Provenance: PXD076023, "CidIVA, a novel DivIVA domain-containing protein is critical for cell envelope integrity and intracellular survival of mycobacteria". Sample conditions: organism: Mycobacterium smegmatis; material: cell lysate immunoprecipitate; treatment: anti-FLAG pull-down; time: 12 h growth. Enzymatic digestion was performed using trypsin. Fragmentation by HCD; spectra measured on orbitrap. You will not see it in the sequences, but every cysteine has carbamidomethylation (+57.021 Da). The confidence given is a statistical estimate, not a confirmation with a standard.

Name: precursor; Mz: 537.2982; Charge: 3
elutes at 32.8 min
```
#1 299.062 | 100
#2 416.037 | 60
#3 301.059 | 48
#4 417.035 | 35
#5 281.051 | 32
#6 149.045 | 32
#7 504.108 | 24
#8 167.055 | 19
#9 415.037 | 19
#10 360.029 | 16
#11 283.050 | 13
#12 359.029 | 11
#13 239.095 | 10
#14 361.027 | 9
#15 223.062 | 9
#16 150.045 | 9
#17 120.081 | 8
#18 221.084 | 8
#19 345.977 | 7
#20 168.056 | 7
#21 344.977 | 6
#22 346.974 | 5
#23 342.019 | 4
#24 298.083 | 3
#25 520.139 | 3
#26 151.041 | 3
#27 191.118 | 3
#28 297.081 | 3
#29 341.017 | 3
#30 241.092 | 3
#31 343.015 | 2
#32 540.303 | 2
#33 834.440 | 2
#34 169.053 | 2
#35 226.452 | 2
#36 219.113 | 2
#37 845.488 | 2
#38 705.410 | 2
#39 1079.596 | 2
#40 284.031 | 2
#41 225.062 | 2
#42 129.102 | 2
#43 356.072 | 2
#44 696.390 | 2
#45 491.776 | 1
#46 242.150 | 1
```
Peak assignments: 845.488 = y9 | 491.776 = y10++ +H | 1079.596 = y11 +P | 540.303 = y11++ | 696.390 = y15++ | 219.113 = b2 +FA | 191.118 = a2 | 120.081 = imm F
Best match: FAAGLAPHGSGTVLVGR
Conf.: 90%
Not ruled out: none found
Modified residues: none | Formula: C72H116N22O20 | Theoretical neutral mass: 1608.8736 Da | Intensity explained: 4% | Bonds covered: 4 of 16 | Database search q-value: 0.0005